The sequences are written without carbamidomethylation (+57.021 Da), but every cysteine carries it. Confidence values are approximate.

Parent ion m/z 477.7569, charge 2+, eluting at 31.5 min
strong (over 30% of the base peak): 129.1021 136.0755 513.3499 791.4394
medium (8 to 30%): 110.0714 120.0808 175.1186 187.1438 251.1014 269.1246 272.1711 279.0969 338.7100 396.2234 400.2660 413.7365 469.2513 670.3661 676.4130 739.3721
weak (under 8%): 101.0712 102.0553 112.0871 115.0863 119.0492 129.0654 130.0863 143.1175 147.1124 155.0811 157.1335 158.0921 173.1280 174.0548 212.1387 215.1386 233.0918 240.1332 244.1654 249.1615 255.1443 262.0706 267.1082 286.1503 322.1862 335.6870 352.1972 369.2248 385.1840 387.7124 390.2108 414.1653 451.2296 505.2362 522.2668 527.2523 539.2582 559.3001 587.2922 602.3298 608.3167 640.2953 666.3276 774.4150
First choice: YN[+0.9840]YLKPR
P(correct): 99%
Next best: none in contention
PTMs: deamidation on N2; Elemental formula: C45H67N11O12; Mass error: +2.3 ppm; Explained intensity: 57%; Bonds covered: 6 of 6; Protein's organism: Homo sapiens; Observed mass: 953.499 Da; Order not shown by the fragments: none
Fragment matches: 175.12 y1 | 272.17 y2 | 400.27 y3 | 513.35 y4 | 676.41 y5 | 338.71 y5 2+ | 791.44 y6 | 396.22 y6 2+ | 279.10 b2 | 158.09 y1-NH3 | 255.14 y2-NH3 | 774.42 y6-NH3 | 387.71 y6-NH3 2+ | 262.07 b2-NH3 | 251.10 a2 | 414.17 a3 | 112.09 R-NH3 immonium | 136.08 Y immonium

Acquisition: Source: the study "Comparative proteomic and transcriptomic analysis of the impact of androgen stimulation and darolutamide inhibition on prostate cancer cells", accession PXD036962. The biological source of the sample is Homo sapiens. The sample: strain: VCaP; material: prostate cancer cell line. The sample was digested using trypsin. Recorded with HCD fragmentation (instrument: Q Exactive Plus).